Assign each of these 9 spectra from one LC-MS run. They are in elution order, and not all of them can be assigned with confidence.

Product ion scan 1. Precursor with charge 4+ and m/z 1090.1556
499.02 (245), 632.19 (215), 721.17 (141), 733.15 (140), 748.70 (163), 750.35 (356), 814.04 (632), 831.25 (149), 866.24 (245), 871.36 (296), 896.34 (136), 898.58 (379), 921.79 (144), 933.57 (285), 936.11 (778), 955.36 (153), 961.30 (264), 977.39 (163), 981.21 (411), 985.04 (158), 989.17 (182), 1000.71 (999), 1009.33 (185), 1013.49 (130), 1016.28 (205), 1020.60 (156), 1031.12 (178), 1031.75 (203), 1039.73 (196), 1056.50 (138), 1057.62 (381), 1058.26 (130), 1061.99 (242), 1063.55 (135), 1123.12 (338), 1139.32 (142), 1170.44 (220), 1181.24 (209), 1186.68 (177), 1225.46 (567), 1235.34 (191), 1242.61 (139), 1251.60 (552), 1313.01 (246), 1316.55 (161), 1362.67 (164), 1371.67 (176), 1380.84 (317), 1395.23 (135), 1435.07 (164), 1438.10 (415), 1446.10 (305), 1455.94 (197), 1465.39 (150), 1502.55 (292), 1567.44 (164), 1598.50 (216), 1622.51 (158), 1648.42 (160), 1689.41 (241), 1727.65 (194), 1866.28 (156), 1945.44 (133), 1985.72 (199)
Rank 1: (tmtpro)-K(tmtpro)EEEEDEEDEEDEEEEEDEEDEDEEEDDDD
How sure: 0.90
Precursor mass error: -1.2 ppm | Bonds covered: 14 of 29 | Cleavage: one end was not made by the enzyme | Order not shown by the fragments: K1-E8, D21-E22, E24-D30
Assignments: 814.04 b8++, 866.24 y7, 871.36 b9++, 936.11 b10++, 981.21 y8, 1000.71 b11++, 1058.26 b12++, 1225.46 y10, 1242.61 b15-H2O++, 1251.60 b15++, 1316.55 b16++, 1371.67 b17-H2O++, 1380.84 b17++, 1438.10 b18++, 1465.39 y12-H2O, 1502.55 b19++, 1567.44 b20++, 1598.50 y13, 1689.41 b22++, 1727.65 y14, 1985.72 y16

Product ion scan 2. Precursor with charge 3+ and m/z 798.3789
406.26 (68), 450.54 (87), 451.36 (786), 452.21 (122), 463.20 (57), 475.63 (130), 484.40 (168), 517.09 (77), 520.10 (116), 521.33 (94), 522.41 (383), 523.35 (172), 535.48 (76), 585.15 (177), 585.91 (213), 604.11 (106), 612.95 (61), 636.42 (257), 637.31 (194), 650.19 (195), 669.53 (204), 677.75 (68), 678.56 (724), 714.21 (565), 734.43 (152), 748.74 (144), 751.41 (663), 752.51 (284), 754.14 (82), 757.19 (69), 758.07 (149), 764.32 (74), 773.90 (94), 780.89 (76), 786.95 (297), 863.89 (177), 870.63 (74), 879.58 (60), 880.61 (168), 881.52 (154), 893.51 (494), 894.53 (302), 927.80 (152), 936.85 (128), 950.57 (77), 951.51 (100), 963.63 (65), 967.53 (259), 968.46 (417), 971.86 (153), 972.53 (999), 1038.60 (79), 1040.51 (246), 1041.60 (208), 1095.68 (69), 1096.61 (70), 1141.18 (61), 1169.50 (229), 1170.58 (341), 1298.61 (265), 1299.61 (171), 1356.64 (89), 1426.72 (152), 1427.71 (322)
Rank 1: (tmtpro)-TEDGGEFEEGASEN(deam)NAK(tmtpro)
How sure: 0.50
Alternative assignments: (tmtpro)-TEDGGEFEEGASENN(deam)AK(tmtpro), probability 0.45
Assignments (top candidate): 406.26 b1, 451.36 y1, 452.21 y1 isotope, 484.40 y6++, 520.10 y7++, 522.41 y2, 523.35 y2 isotope, 535.48 b2, 585.15 b8++, 612.95 y9++, 636.42 y3, 669.53 b10-H2O++, 678.56 b10++, 714.21 b11++, 734.43 y4-NH3, 751.41 y4, 752.51 y4 isotope, 764.32 b5, 870.63 b14-H2O++, 879.58 b14++, 880.61 y5, 893.51 b6, 894.53 b6 isotope, 936.85 b15++, 950.57 y6-NH3, 967.53 y6, 971.86 b16++, 1038.60 y7, 1040.51 b7, 1095.68 y8, 1169.50 b8, 1298.61 b9, 1299.61 b9 isotope, 1426.72 b11

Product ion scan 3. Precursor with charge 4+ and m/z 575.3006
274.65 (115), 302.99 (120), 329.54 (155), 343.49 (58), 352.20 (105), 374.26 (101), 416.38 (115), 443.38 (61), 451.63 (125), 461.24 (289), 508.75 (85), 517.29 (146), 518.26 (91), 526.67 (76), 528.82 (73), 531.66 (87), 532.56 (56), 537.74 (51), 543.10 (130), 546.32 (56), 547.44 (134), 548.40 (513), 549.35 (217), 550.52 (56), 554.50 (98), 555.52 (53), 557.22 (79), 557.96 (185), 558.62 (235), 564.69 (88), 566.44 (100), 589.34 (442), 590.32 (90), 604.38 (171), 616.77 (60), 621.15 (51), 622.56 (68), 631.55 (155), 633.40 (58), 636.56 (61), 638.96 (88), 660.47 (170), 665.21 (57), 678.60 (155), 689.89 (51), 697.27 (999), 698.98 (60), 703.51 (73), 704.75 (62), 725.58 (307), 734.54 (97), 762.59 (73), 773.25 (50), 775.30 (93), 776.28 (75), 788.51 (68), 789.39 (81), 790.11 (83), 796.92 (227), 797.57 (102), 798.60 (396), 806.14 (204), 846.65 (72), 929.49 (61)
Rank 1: K(tmtpro)NGVQAMVEFDSVQSAQR
How sure: 0.99
Precursor mass error: -1.1 ppm | Bonds covered: 12 of 17 | Order not shown by the fragments: K1-N2, V8-E9, F10-D11, A16-R18
Assignments: 302.99 b3++ or y2, 352.20 b4++, 374.26 y3, 416.38 b5++, 461.24 y4, 517.29 b7++, 547.44 b2, 589.34 y5, 590.32 y5 isotope, 604.38 b3, 631.55 b9++, 633.40 y11++, 698.98 y12++, 703.51 b4, 725.58 y13-H2O++, 734.54 y13++, 762.59 b11++, 775.30 y7, 796.92 b12-H2O++, 798.60 y14++, 806.14 b12++

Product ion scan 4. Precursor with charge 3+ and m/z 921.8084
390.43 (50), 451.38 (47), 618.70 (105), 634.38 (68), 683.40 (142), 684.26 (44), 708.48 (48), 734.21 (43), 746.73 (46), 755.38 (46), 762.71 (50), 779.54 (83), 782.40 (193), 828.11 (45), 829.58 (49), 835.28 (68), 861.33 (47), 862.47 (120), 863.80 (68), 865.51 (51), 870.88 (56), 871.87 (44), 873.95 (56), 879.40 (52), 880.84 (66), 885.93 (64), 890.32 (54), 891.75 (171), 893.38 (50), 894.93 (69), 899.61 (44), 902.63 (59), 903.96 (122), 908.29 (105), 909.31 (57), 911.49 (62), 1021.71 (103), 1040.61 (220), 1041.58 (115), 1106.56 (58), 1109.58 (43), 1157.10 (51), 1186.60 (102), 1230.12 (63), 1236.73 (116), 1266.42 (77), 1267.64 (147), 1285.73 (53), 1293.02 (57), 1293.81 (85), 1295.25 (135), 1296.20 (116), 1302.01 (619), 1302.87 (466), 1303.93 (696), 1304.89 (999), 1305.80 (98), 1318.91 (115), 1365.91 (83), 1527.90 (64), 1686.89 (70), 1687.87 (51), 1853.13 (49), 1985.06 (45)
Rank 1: (tmtpro)-SC(cam)MVEESGTLESQLEATK(tmtpro)R
How sure: 0.99
Precursor mass error: -1.5 ppm | Bonds covered: 12 of 18 | Cleavage: one end was not made by the enzyme | Order not shown by the fragments: M3-V4, S7-T9, S12-Q13, L14-E15, T17-K18
Assignments: 390.43 y4++, 618.70 y14+++, 634.38 b9-H2O++, 683.40 b3 or y9++, 708.48 y3, 755.38 b11-H2O++, 779.54 y4, 782.40 b4, 862.47 y13++, 893.38 b5-H2O, 911.49 b5, 1021.71 y6, 1040.61 b6, 1041.58 b6 isotope, 1106.56 y17++, 1109.58 b7-H2O, 1186.60 y18++, 1236.73 y8, 1267.64 b9-H2O, 1285.73 b9, 1295.25 b18++, 1365.91 y9, 1527.90 b11, 1853.13 y14, 1985.06 b15

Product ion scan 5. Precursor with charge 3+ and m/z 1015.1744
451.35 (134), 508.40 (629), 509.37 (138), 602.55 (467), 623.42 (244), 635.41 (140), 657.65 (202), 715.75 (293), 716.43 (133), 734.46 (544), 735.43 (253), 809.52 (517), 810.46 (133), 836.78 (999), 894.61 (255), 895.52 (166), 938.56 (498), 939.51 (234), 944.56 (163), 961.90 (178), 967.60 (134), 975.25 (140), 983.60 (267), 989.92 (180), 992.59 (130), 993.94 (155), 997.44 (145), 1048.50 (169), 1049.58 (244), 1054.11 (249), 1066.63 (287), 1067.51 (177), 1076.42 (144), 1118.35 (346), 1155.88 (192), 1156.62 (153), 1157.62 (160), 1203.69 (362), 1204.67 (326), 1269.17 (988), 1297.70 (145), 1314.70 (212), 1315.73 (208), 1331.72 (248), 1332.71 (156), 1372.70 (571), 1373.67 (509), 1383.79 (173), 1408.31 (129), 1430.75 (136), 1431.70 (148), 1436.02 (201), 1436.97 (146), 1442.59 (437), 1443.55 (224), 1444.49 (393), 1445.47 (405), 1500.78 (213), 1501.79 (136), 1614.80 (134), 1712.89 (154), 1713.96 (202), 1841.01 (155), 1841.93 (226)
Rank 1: (tmtpro)-TQTVC(cam)N(deam)FTDGALVQHQEWDGK(tmtpro)
How sure: 0.85
Alternative assignments: (tmtpro)-TQ(deam)TVC(cam)NFTDGALVQHQEWDGK(tmtpro), probability 0.05
Precursor mass error: +0.4 ppm | Bonds covered: 15 of 20 | Order not shown by the fragments: T1-T3, C5-F7, T8-D9
Assignments (top candidate): 451.35 y1, 508.40 y2, 509.37 y2 isotope, 602.55 y7++, 623.42 y3, 635.41 b3, 715.75 b10++ or y9++, 734.46 b4, 735.43 b4 isotope, 809.52 y4, 810.46 y4 isotope, 836.78 y12++, 938.56 y5, 939.51 y5 isotope, 944.56 y14++, 989.92 b15++, 992.59 b6-NH3, 1048.50 y6-H2O, 1049.58 y6-NH3, 1066.63 y6, 1067.51 y6 isotope, 1118.35 b17++, 1155.88 y17++, 1156.62 b7, 1203.69 y7, 1204.67 y7 isotope, 1314.70 y8-NH3, 1315.73 y8-NH3 isotope, 1331.72 y8, 1332.71 y8 isotope, 1372.70 b9, 1373.67 b9 isotope, 1430.75 y9, 1431.70 y9 isotope, 1500.78 b11, 1501.79 b11 isotope, 1614.80 y11, 1712.89 b13, 1713.96 b13 isotope, 1841.01 b14

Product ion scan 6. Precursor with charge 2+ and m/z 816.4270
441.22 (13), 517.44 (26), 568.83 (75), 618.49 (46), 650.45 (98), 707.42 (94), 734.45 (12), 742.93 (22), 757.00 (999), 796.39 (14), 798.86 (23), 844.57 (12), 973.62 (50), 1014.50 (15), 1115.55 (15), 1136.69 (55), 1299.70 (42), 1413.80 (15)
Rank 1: (tmtpro)-IVTPEEYYNVT
How sure: 0.90
Precursor mass error: -1.3 ppm | Bonds covered: 7 of 10 | Cleavage: one end was not made by the enzyme | Order not shown by the fragments: I1-V2, P4-E5, V10-T11
Assignments: 517.44 b2, 618.49 b3, 650.45 b8++, 707.42 b9++, 844.57 b5, 973.62 b6, 1014.50 y8, 1115.55 y9, 1136.69 b7, 1299.70 b8, 1413.80 b9

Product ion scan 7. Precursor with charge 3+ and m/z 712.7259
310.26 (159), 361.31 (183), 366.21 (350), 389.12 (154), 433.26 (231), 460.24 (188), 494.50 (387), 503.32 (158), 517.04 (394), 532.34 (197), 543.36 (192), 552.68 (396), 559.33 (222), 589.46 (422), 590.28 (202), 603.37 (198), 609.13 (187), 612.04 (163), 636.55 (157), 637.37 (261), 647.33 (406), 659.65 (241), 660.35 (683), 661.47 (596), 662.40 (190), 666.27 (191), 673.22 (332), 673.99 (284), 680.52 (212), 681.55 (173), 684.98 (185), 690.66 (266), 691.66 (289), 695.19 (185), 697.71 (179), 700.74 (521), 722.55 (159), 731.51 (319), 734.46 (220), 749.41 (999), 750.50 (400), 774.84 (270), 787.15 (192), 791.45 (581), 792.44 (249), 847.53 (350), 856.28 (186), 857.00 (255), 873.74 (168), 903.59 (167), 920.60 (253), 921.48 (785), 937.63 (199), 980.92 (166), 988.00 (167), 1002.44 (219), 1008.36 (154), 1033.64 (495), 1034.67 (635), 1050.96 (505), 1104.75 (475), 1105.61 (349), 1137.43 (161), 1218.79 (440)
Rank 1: K(tmtpro)TQEQLALEMAELTAR
How sure: 0.85
Alternative assignments: another sequence or form, probability 0.15
Precursor mass error: -1.0 ppm | Bonds covered: 5 of 15 | Order not shown by the fragments: K1-L6, E9-M10, E12-R16
Assignments: 460.24 y4 or b5++, 517.04 b6++ or y9++, 552.68 b7++ or y10++, 589.46 y5, 590.28 y5 isotope, 609.13 b8++, 660.35 y6, 673.22 y12++ or b9++, 774.84 b11++, 791.45 y7 or b4, 920.60 y8, 1033.64 y9, 1104.75 y10, 1105.61 y10 isotope

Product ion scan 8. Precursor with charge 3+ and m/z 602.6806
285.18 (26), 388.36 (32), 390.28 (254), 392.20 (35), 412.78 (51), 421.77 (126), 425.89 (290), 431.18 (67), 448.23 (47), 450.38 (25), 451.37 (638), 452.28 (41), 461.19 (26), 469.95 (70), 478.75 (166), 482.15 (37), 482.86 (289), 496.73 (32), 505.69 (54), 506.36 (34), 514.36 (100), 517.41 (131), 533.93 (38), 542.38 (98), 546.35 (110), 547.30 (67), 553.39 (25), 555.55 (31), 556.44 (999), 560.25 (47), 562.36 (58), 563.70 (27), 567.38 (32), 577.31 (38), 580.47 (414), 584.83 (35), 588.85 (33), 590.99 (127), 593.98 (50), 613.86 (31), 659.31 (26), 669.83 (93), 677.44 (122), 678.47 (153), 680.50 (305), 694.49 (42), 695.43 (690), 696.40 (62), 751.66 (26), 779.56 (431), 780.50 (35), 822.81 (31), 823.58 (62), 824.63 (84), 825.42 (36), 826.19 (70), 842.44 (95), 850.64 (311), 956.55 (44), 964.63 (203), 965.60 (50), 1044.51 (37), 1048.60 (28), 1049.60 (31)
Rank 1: (tmtpro)-LVYVANFDEK(tmtpro)
How sure: 0.99
Precursor mass error: -1.1 ppm | Bonds covered: 8 of 9 | Cleavage: one end was not made by the enzyme | Order not shown by the fragments: L1-V2
Assignments: 390.28 a1 or b4++, 421.77 y4++, 425.89 b5++, 451.37 y1, 452.28 y1 isotope, 478.75 y5++, 482.86 b6++, 514.36 y6++, 517.41 b2, 556.44 b7++, 562.36 y2-H2O, 580.47 y2, 613.86 b8++, 677.44 y3-H2O, 678.47 b9++ or y3-NH3, 680.50 b3, 695.43 y3, 696.40 y3 isotope, 779.56 b4, 780.50 b4 isotope, 842.44 y4, 850.64 b5, 956.55 y5, 964.63 b6, 965.60 b6 isotope

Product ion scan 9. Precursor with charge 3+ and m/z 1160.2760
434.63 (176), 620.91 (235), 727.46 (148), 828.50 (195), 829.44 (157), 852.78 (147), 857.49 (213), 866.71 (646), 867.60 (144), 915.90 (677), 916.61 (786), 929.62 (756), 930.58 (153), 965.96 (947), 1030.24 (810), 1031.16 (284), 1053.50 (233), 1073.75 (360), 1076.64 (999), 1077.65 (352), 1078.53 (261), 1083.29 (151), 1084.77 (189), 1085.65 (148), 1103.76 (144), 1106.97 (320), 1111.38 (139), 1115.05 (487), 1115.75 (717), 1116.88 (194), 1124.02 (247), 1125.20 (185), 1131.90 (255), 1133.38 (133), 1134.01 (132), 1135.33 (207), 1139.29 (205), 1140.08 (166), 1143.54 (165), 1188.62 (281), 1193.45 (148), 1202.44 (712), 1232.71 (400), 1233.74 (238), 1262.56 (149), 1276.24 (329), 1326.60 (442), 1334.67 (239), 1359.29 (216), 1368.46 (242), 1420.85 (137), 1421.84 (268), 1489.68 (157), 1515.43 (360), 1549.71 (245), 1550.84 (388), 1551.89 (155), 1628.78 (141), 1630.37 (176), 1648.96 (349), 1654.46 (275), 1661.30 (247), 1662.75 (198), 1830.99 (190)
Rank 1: (tmtpro)-IK(tmtpro)W(diox)GDAGAEYVVESTGVFTTM(ox)EK(tmtpro)
How sure: 0.80
Alternative assignments: another sequence or form, probability 0.20
Assignments: 620.91 b5++, 727.46 y3, 828.50 y4, 866.71 b10++, 915.90 b11++, 929.62 y5, 930.58 y5 isotope, 965.96 b12++, 1030.24 b13++, 1073.75 b14++, 1076.64 y6, 1077.65 y6 isotope, 1084.77 y17++, 1124.02 b15++, 1193.45 b17-H2O++, 1202.44 b17++, 1232.71 y8, 1233.74 y8 isotope, 1326.60 b19++, 1420.85 y10, 1421.84 b8-H2O, 1549.71 y11, 1550.84 b9-H2O, 1551.89 b9-H2O isotope, 1648.96 y12, 1830.99 b11

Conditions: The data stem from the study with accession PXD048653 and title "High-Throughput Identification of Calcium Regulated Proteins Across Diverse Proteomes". Origin (species): Homo sapiens. Proteome integral solubility alteration (PISA) thermal stability assays were used to find proteins whose thermostability changes with calcium, across human cell lysate, yeast lysate and mouse mitochondria. In these runs, HEK293T lysates treated with EGTA, calcium, magnesium or calcium plus magnesium were heated over a 42-62 °C gradient, and the soluble fractions were TMTpro-multiplexed and fractionated. The digestion used trypsin. Mass spectrometer: Orbitrap Eclipse. Fragmentation method: CID. Fragments were measured at unit resolution, so match them within 0.5 m/z.